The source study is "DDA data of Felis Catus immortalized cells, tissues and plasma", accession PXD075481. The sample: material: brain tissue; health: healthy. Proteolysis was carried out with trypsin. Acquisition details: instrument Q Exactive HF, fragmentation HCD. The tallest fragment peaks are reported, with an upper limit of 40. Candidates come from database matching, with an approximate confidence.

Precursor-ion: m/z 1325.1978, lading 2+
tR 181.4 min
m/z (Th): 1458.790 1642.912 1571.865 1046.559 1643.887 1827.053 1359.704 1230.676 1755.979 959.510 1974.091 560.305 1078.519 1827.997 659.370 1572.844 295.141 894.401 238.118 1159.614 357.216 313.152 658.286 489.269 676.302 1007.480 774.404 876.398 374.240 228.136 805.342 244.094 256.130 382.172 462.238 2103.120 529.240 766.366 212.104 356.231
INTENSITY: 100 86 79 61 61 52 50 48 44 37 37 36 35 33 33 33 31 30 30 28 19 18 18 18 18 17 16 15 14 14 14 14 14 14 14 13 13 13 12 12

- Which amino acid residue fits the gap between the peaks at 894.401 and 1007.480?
  The interval measures 113.079 and matches leucine or isoleucine (L/I), residue mass 113.084.

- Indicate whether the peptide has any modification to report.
  No modifications to list.

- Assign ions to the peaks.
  {"212.10": "b3", "228.14": "QV internal", "238.12": "PGT-H2O internal", "244.09": "DQ internal", "256.13": "PGT internal", "295.14": "b4-H2O", "313.15": "b4", "356.23": "y3-H2O", "357.22": "y3-NH3", "374.24": "y3", "382.17": "b5-H2O", "489.27": "y4", "529.24": "b6-H2O", "560.31": "y5", "658.29": "b7-H2O", "659.37": "y6", "676.30": "b7", "774.40": "y7", "805.34": "b8-H2O", "876.40": "b9-H2O", "894.40": "b9", "959.51": "y9", "1007.48": "b10", "1046.56": "y10", "1078.52": "b11", "1159.61": "y11", "1230.68": "y12", "1359.70": "y13", "1458.79": "y14", "1571.87": "y15", "1642.91": "y16", "1755.98": "y17", "1827.05": "y18", "1974.09": "y19", "2103.12": "y20"}

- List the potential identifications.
  GPGTSFEFALAIVEALSGKDVADQVK
Estimated probability: 99%
Other possibilities: -

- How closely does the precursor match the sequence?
  The error is +4.3 ppm, given a calculated m/z of 1325.1922.

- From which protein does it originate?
  DJ-1/PfpI domain-containing protein (PARK7, A0ABI7ZWL6), residues 137 to 162.

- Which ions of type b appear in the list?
  b3, b4, b7, b9, b10 and b11.